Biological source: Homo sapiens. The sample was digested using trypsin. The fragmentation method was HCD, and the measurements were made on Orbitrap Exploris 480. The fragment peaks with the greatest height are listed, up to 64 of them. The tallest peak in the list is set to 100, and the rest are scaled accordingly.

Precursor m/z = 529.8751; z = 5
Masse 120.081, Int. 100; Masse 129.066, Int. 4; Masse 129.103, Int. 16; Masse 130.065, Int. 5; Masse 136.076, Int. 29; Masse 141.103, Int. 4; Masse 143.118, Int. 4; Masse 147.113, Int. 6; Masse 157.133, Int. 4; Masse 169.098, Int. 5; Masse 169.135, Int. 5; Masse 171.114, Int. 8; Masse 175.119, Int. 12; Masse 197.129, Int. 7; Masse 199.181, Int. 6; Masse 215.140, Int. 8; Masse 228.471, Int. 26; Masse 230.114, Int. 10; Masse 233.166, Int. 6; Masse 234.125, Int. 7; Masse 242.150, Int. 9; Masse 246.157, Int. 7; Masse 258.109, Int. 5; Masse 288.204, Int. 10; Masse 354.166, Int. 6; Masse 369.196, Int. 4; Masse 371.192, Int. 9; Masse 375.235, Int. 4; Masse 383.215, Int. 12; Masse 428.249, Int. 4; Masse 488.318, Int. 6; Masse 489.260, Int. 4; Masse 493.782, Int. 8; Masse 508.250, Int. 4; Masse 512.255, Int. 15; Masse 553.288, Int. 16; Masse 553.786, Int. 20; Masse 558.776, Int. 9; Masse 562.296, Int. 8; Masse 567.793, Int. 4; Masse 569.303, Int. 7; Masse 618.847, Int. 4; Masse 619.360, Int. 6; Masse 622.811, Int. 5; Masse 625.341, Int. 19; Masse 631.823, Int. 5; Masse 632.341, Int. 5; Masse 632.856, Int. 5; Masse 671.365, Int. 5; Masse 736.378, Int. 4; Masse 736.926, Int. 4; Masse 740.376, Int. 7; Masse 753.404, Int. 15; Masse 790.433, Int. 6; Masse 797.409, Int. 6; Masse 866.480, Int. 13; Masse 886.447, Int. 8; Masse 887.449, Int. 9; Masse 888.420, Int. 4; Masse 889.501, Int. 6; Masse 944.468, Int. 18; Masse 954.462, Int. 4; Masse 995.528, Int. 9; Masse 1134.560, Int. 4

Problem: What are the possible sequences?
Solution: {"KHLNYTEFTQFLQELQLEHAR": "confident"}

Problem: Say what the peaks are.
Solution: y1 +R at 175.119, y2 +A at 246.157, y3 +H at 383.215, y4 +E at 512.255, y5 +L at 625.341, y6 +Q at 753.404, y7 +L at 866.480, y8 +E at 995.528, y9^2 +Q at 562.296, y10^2 +L at 618.847, b7 at 886.447, b9 +FT at 1134.560, b9^2 at 567.793, b10^2 +Q at 631.823, y6-NH3 at 736.378, y8-H2O^2 at 489.260, y9-H2O^2 at 553.288, y9-NH3^2 at 553.786, b6-NH3 at 740.376, b8-H2O^2 at 508.250, b9-H2O^2 at 558.776, b10-H2O^2 at 622.811, int. TQ at 230.114, int. LQ at 242.150, int. QE at 258.109, int. LQE at 371.192, immonium F at 120.081, immonium Y at 136.076, b7 iso1 at 887.449

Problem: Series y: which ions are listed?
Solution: y1, y2, y3, y4, y5, y6, y7, y8, y9 and y10.